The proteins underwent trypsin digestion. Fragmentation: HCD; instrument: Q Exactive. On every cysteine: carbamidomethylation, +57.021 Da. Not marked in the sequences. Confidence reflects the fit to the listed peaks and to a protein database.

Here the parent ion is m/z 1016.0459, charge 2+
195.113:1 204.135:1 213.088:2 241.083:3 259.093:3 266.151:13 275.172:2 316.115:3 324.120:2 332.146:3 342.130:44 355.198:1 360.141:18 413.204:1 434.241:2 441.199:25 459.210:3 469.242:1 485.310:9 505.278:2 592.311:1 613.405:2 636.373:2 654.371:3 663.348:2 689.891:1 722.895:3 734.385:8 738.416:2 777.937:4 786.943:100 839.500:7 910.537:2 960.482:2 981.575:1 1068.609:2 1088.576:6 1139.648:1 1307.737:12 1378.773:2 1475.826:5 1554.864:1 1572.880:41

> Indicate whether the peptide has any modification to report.
Yes. Modification list: acetylation on the N-terminus.

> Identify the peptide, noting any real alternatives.
1) [+42.0106]-SETVPPAPAASAAPEKPLAGK | 0.99

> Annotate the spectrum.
[(786.943, "y17^2+"), (342.130, "b3-H2O"), (1572.880, "y17"), (441.199, "b4-H2O"), (360.141, "b3"), (266.151, "int PPA"), (1307.737, "y14"), (485.310, "y5"), (839.500, "y8"), (1475.826, "y16"), (777.937, "y17-H2O^2+"), (241.083, "b2-H2O"), (259.093, "b2"), (332.146, "a3"), (459.210, "b4"), (654.371, "y14^2+"), (636.373, "int PEKPLA"), (1378.773, "y15"), (910.537, "y9"), (505.278, "int PPAPAA"), (613.405, "y6"), (1068.609, "y11"), (738.416, "y16^2+"), (275.172, "y3"), (434.241, "int PPAPA"), (469.242, "int PAASAA"), (195.113, "int PP"), (1554.864, "y17-H2O"), (1139.648, "y12"), (689.891, "y15^2+"), (204.135, "y2"), (355.198, "int PEK"), (981.575, "y10")]

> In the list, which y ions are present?
y2, y3, y5, y6, y8, y9, y10, y11, y12, y14, y15, y16 and y17.

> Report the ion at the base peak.
What appears at m/z 786.943 is y17^2+, namely the last 17 residues (PPAPAASAAPEKPLAGK), charge 2+.